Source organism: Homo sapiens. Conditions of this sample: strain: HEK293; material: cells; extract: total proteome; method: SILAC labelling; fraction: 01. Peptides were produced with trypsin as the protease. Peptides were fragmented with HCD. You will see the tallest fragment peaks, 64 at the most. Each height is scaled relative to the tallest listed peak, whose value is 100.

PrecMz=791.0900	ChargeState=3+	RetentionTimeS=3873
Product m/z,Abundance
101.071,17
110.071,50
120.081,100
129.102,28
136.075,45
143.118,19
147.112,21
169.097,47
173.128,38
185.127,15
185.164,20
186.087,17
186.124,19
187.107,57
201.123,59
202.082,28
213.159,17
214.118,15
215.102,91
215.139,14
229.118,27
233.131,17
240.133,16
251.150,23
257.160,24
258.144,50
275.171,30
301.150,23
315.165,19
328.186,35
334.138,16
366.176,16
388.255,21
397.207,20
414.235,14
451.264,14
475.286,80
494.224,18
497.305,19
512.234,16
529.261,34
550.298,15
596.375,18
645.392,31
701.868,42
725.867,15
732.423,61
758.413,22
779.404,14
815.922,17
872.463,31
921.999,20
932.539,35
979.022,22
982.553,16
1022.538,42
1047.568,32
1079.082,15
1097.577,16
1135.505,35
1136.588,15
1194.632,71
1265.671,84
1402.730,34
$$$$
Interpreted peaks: 147.11 is y1, 275.17 is y2, 388.26 is y3, 475.29 is y4, 645.39 is y6, 732.42 is y7, 932.54 is y9, 1047.57 is y10, 1194.63 is y11, 1265.67 is y12, 1402.73 is y13, 701.87 is y13(2+), 758.41 is y14(2+), 815.92 is y15(2+), 872.46 is y16(2+), 922.00 is y17(2+), 979.02 is y18(2+), 1022.54 is y19(2+), 1079.08 is y20(2+), 1136.59 is y21(2+), 215.10 is b2, 328.19 is b3, 529.26 is b5, 129.10 is y1-H2O, 257.16 is y2-H2O, 258.14 is y2-NH3, 397.21 is b4-H2O, 512.23 is b5-NH3, 187.11 is a2, 173.13 is internal-LS-CO, 185.16 is internal-VL-CO, 186.12 is internal-NV-CO, 201.12 is internal-LS, 202.08 is internal-SN, 213.16 is internal-VL, 214.12 is internal-NV, 229.12 is internal-DL, 251.15 is internal-LH, 301.15 is internal-SNV, 315.17 is internal-LSN, 334.14 is internal-AFD, 366.18 is internal-DLH, 414.24 is internal-LSNV, 101.07 is immonium Q, 110.07 is immonium H, 120.08 is immonium F
What it could be:
* VDLSNVLDLHAFDSLSGISLQK (firm, 99%)
PTMs: none | Elemental formula: C105H171N27O35 | Theoretical neutral mass: 2370.2431 Da | Mass error: +2.1 ppm